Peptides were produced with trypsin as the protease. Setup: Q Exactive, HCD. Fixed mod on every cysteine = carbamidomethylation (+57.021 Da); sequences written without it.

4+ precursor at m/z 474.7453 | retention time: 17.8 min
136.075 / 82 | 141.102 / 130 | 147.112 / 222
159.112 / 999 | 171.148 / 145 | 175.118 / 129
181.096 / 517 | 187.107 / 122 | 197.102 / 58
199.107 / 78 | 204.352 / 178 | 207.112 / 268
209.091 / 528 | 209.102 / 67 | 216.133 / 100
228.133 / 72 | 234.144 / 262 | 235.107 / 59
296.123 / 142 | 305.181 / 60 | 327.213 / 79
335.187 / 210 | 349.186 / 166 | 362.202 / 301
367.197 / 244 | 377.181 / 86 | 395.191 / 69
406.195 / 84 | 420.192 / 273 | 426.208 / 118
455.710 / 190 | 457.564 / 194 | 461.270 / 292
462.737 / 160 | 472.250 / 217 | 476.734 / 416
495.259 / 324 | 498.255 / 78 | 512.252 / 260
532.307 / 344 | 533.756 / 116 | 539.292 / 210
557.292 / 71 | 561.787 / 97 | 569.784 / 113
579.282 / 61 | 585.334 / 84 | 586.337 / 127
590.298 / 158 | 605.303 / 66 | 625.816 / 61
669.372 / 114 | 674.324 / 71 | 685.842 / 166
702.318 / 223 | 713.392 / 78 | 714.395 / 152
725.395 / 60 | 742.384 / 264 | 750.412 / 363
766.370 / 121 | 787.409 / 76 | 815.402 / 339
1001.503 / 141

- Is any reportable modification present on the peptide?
  Modifications to report: none.

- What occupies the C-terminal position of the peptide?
  Lysine, symbol K.

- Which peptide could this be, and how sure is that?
  EPSVIGRPDFEHAVGASK (99%)

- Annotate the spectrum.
  y1	147.112
a2	199.107
b2-H2O	209.091
y2-H2O	216.133
int. AVG	228.133
y2	234.144
b3-H2O	296.123
y3	305.181
int. IGR	327.213
y7++	335.187
y4	362.202
b4-H2O	395.191
int. GRPD	426.208
y13+++	457.564
y5	461.270
y14+++	495.259
y6	532.307
y16+++	557.292
y11++	579.282
b11-H2O++	605.303
y7	669.372
b12-NH3++	674.324
y13++	685.842
y14++	742.384

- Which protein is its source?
  Nebulette (Nebl, Q0II04), residues 207 to 224.

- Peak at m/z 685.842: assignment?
  The signal at m/z 685.842 corresponds to y13++, namely the last 13 residues (GRPDFEHAVGASK), charge 2+.